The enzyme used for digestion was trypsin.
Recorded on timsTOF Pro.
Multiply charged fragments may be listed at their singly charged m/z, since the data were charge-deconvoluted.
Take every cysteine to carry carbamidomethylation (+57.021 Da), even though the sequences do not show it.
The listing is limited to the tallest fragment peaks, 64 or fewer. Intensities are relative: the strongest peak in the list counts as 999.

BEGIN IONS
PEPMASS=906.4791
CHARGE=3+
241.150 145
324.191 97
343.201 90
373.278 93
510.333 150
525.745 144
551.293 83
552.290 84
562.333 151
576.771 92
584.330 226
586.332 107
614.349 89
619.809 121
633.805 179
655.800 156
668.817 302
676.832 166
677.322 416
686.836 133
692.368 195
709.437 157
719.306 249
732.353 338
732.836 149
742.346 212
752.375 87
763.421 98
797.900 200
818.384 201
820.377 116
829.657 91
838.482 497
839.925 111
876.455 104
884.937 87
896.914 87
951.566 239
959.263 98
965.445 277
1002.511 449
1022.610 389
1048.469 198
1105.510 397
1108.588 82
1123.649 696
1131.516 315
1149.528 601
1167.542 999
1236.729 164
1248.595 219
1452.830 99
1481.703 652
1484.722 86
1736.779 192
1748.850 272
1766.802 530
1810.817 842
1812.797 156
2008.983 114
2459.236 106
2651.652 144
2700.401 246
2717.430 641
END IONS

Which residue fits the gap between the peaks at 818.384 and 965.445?
For a gap of 147.061, the match is phenylalanine (F), with residue mass 147.068.

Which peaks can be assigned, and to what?
343.20 → internal QIT
373.28 → y3
510.33 → y4
562.33 → y10++
633.81 → b12++
677.32 → b13++
709.44 → y6
719.31 → b7
732.35 → b14-H2O++
732.84 → b14-NH3++
797.90 → b15++
818.38 → b8
838.48 → y7
951.57 → y8
965.45 → b9
1022.61 → y9
1048.47 → b10-H2O
1123.65 → y10
1149.53 → b11-H2O
1167.54 → b11
1236.73 → y11
1248.60 → b12-H2O
1481.70 → b14
1748.85 → b17-H2O
2008.98 → b19
2717.43 → parent

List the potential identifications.
AAAHCAHVFTTVSQITAIEAQHLLK
Estimated probability: 99%

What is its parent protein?
Glycogen [starch] synthase, muscle (GYS1, P13807), residues 247 to 271.